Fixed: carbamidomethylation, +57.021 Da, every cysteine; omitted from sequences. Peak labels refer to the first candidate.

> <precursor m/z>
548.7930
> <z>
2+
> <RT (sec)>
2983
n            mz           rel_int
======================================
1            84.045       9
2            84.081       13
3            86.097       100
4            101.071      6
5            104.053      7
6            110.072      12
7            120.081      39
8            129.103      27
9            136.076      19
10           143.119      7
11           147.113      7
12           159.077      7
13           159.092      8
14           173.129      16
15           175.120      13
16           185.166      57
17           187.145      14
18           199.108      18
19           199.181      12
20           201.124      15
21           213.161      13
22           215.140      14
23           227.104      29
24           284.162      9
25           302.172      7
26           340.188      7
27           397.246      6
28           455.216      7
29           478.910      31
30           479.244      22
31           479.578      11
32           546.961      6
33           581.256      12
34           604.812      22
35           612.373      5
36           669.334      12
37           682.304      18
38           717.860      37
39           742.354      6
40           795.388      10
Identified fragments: 86.097 imm(L/I), 120.081 imm(F), 175.120 y1, 199.181 a2, 84.045 imm(Q-NH3), 101.071 imm(Q), 742.354 y6
Top hit: ILQFAFDSR (probable)
Modified residues: none
Precursor error: +0.1 ppm
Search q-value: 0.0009
Observed mass: 1095.571 Da
Stretches of unproven order: I1-Q3, F4-S8

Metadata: The sample: organism: mouse cecal microbiota; treatment: 100% U-13C glucose labelling; medium: deoxygenated M9 medium with 0.3 g/L sodium thioglycolate; setting: anaerobic incubation. The enzyme used for digestion was trypsin. Run on Orbitrap Fusion Lumos, fragmented with HCD.